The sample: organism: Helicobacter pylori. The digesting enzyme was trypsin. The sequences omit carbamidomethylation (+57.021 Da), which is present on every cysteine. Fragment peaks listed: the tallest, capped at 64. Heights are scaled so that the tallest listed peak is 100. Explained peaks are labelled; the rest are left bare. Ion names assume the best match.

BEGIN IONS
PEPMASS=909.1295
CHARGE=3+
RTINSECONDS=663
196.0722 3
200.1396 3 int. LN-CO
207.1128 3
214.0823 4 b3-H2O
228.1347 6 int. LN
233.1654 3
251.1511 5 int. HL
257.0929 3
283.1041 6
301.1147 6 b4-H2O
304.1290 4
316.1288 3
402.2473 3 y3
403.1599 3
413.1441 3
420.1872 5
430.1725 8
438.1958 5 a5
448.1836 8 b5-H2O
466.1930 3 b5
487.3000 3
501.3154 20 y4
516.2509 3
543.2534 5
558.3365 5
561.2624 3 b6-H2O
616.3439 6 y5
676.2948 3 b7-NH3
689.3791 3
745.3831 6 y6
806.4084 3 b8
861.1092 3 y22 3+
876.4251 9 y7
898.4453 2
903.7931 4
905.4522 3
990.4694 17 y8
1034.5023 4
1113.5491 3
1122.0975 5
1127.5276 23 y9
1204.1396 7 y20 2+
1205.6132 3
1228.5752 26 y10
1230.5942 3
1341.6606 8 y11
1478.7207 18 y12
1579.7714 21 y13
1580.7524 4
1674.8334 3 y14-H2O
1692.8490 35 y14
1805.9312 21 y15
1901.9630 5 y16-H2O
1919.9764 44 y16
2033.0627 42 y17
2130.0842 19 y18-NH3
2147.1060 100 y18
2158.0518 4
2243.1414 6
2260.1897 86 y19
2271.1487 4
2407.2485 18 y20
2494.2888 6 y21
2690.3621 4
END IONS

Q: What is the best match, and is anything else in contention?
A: {"GSSSFLNLNILTHLTHNMEDVLNR": "very strong, 99%"}